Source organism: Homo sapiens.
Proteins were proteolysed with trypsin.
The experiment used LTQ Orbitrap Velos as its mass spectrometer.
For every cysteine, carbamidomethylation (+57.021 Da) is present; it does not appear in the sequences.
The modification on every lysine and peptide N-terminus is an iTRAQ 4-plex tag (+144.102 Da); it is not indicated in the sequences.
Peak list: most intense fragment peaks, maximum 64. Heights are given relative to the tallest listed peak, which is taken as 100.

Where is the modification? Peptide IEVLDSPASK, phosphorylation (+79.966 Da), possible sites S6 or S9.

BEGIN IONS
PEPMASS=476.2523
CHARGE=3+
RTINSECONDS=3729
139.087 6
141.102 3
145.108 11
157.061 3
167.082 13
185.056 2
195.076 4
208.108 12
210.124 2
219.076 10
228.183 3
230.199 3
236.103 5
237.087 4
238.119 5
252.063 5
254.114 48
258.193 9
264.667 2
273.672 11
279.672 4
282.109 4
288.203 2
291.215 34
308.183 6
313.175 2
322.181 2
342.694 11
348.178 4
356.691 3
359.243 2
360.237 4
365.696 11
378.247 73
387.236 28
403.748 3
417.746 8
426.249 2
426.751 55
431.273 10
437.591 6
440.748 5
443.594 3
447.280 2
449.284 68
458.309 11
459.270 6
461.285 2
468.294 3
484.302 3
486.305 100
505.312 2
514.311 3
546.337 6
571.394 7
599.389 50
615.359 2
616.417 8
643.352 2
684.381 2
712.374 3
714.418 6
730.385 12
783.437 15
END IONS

IEVLDS[+79.9663]PASK, modified at S6. The assignment to S6 agrees with y4^2 at 273.672, y2 at 378.247 and y3 at 449.284, while the assignment to S9 does not.

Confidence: 0.99
Marked peaks: 145.108 = tag ion, 230.199 = a1, 258.193 = b1, 264.667 = y4-H2O^2, 273.672 = y4^2, 291.215 = y1, 308.183 = y5-H3PO4^2, 359.243 = a2, 360.237 = y2-H2O, 365.696 = y6-H3PO4^2, 378.247 = y2, 387.236 = b2, 431.273 = y3-H2O, 443.594 = precursor-H3PO4^3, 449.284 = y3, 458.309 = a3, 468.294 = b3-H2O, 486.305 = b3, 546.337 = y4, 571.394 = a4, 599.389 = b4, 615.359 = y5-H3PO4, 714.418 = b5, 730.385 = y6-H3PO4, 783.437 = b6-H3PO4